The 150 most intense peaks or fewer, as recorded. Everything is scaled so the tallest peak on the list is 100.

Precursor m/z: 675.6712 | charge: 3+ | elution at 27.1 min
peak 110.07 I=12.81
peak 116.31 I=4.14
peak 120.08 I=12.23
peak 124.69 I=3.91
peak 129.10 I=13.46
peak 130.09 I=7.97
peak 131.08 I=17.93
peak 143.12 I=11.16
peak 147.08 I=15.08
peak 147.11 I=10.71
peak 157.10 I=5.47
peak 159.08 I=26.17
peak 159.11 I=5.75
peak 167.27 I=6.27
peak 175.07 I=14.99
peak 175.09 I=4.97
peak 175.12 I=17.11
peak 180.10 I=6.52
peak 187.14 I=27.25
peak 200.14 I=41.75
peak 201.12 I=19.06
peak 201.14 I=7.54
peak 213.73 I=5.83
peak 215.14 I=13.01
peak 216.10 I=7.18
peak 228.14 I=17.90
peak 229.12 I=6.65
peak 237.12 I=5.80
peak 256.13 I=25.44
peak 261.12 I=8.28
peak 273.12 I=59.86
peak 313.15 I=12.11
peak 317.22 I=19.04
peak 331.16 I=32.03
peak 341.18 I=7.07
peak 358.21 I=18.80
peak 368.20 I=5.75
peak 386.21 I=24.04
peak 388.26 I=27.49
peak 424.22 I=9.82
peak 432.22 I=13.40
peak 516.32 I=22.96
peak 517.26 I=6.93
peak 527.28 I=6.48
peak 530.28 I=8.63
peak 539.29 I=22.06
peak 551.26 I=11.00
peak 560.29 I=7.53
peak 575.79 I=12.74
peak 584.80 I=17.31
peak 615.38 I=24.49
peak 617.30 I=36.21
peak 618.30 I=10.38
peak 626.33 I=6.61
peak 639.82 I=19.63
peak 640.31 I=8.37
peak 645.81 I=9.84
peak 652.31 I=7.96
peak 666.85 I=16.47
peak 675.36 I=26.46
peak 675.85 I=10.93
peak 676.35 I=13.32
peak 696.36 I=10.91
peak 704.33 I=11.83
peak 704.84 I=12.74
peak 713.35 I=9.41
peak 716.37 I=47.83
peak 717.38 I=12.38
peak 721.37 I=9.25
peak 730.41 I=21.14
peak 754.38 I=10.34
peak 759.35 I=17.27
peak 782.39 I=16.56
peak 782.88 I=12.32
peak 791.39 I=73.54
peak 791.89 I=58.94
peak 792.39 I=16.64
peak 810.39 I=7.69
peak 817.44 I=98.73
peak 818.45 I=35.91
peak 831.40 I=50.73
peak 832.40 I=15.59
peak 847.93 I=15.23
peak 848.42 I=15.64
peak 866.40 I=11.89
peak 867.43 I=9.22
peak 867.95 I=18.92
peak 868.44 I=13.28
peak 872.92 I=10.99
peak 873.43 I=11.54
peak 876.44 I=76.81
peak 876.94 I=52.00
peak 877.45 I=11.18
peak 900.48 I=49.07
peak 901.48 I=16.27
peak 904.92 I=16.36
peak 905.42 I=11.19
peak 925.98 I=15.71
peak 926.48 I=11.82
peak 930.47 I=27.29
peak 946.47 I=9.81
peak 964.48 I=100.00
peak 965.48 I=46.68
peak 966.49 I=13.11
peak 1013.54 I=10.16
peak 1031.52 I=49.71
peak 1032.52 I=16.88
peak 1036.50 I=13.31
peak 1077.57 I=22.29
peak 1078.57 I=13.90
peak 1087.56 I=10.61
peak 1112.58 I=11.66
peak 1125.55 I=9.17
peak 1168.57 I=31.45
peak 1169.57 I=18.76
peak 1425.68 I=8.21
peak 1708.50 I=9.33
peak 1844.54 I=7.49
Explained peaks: 175.12 y1+, 432.22 y4+, 560.29 y5+, 617.30 y6+, 716.37 y7+, 831.40 y8+, 930.47 y9+, 1031.52 y10+, 1168.57 y11+, 584.80 y11++, 1425.68 y13+, 713.35 y13++, 791.39 y15++, 847.93 y16++, 876.44 y17++, 925.98 y18++, 175.07 b2+, 331.16 b4+, 575.79 y11-H2O++, 639.82 y12-H2O++, 640.31 y12-NH3++, 704.33 y13-H2O++, 782.39 y15-H2O++, 867.43 y17-H2O++, 256.13 b3-H2O+, 313.15 b4-H2O+, 147.08 a2+, 228.14 internal GIG, 110.07 imm. H, 618.30 y6+ 13C, 704.84 y13-H2O++ 13C, 717.38 y7+ 13C, 782.88 y15-H2O++ 13C, 791.89 y15++ 13C, 792.39 y15++ 13C2, 832.40 y8+ 13C, 876.94 y17++ 13C, 877.45 y17++ 13C2, 926.48 y18++ 13C, 1032.52 y10+ 13C, 1169.57 y11+ 13C
Shortlist: {"SSVGIGVEQHTVDVGQGAER": 0.99}
Mods: none
Bonds covered: 14 of 19
Protein: Rac GTPase-activating protein 1 (tum, Q9N9Z9)
Species: Drosophila melanogaster
Neutral mass: 2023.992 Da
Order taken from the database: G6-V7, E8-Q9, G17-E19

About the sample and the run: Sampled organism(s): Drosophila melanogaster. The study asks how the ER protein Gore-tex/Osiris23 (Gox) drives nanopore formation in Drosophila olfactory hair cuticle through ER-phagy and endocytosis. Affinity purification mass spectrometry of tagged Gox expressed in S2 cells was used to find interacting proteins, and a PTM analysis mapped Gox ubiquitination sites. Sample conditions: strain: Schneider 2 (S2) cells; material: cultured cells; medium: Sf-900II serum-free medium. Enzyme: trypsin.